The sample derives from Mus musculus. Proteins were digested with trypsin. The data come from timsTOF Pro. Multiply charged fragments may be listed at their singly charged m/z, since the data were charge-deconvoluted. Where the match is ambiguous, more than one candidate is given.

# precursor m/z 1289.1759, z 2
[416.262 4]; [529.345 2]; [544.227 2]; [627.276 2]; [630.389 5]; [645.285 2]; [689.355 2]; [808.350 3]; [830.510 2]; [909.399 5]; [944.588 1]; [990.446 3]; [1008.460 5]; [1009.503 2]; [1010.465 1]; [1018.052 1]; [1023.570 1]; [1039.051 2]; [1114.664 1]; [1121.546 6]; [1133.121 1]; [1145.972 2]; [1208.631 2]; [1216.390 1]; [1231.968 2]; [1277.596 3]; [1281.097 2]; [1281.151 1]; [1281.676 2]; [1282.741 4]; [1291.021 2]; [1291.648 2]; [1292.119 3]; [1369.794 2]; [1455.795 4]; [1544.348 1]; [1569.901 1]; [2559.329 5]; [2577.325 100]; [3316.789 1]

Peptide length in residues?
Residue count: 25.

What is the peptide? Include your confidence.
DAQGTATYTVLSSPAGNLSLTLLQR (0.99)

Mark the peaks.
| m/z | ion |
|---|---|
| 1121.55 | b(11)+ |
| 1008.46 | b(10)+ |
| 909.40 | b(9)+ |
| 630.39 | y(5)+ |
| 416.26 | y(3)+ |
| 1282.74 | y(12)+ |
| 990.45 | b(10)-H2O+ |
| 808.35 | b(8)+ |
| 1277.60 | b(13)-H2O+ |
| 830.51 | y(7)+ |
| 1369.79 | y(13)+ |
| 645.29 | b(7)+ |
| 529.35 | y(4)+ |
| 627.28 | b(7)-H2O+ |
| 544.23 | b(6)+ |
| 1569.90 | y(15)+ |
| 1114.66 | y(10)+ |